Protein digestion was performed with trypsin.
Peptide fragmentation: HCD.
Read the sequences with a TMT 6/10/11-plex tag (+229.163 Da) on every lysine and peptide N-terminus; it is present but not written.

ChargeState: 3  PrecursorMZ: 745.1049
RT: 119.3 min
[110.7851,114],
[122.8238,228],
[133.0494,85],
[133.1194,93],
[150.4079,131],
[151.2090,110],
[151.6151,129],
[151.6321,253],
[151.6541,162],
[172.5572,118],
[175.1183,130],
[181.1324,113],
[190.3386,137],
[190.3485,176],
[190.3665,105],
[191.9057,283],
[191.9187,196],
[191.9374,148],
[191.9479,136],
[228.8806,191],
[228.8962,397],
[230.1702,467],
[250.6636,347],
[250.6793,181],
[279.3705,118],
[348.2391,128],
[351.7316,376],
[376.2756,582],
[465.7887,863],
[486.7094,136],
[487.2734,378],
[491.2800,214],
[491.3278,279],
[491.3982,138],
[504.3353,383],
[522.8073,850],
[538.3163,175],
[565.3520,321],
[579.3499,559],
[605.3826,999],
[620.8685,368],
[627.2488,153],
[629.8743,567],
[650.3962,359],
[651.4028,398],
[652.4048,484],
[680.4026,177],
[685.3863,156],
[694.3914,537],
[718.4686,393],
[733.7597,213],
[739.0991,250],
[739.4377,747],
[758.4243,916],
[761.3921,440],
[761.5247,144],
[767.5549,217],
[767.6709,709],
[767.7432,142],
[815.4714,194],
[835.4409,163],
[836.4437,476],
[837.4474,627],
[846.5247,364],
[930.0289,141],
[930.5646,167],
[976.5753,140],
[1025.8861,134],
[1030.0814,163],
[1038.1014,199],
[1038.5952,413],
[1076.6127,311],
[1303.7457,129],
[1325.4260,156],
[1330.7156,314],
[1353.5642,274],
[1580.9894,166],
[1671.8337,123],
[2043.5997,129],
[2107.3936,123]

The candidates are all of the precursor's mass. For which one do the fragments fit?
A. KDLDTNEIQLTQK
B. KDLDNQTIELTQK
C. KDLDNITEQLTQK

The peptide is KDLDNITEQLTQK (C). In terms of matched b and y ions, the counts are 11 for A, 10 for B and 15 for C.

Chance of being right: 99%
Peak labels: 376.2756 is y1 | 504.3353 is y2 | 605.3826 is y3 | 718.4686 is y4 | 846.5247 is y5 | 1076.6127 is y7 | 1303.7457 is y9 | 351.7316 is b2 2+ | 930.5646 is b4 | 465.7887 is b4 2+ | 522.8073 is b5 2+ | 579.3499 is b6 2+ | 629.8743 is b7 2+ | 694.3914 is b8 2+ | 758.4243 is b9 2+ | 620.8685 is b7-H2O 2+ | 685.3863 is b8-H2O 2+ | 739.0991 is p-H2O 3+ | 739.4377 is p-NH3 3+ | 230.1702 is cleaved tag